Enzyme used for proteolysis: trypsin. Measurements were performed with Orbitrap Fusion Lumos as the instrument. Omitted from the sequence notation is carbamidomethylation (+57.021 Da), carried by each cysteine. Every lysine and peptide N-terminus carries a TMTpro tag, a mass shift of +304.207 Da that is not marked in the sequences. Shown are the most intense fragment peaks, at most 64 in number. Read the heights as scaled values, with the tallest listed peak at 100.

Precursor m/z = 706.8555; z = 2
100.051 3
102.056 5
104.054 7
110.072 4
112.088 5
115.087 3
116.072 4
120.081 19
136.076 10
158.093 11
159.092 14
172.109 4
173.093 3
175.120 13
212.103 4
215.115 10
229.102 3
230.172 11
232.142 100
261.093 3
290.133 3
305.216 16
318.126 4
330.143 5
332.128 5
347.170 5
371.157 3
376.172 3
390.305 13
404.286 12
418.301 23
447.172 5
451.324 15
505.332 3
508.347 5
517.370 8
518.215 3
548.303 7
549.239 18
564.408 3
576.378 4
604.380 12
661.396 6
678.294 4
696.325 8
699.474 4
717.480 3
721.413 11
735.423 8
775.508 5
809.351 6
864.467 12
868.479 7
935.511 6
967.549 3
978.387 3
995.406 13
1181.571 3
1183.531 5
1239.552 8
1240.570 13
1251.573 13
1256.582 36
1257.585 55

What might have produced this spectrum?
* LWMEAMDGR (prob. 99%)

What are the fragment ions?
imm. E (102.056) | imm. M (104.054) | imm. R-NH3 (112.088) | y1-NH3 (158.093) | imm. W (159.092) | y1 (175.120) | y2-NH3 (215.115) | y2 (232.142) | internal ME (261.093) | whole tag (305.216) | y3-NH3 (330.143) | internal MEA (332.128) | y3 (347.170) | a1 (390.305) | b1 (418.301) | internal WME (447.172) | b2 (604.380) | y6 (678.294) | b3 (735.423) | b4 (864.467) | b5 (935.511) | y8-NH3 (978.387) | y8 (995.406) | b7 (1181.571)

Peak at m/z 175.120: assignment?
The m/z 175.120 peak is y1, meaning the last residue (R), charge 1+.

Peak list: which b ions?
b1, b2, b3, b4, b5 and b7.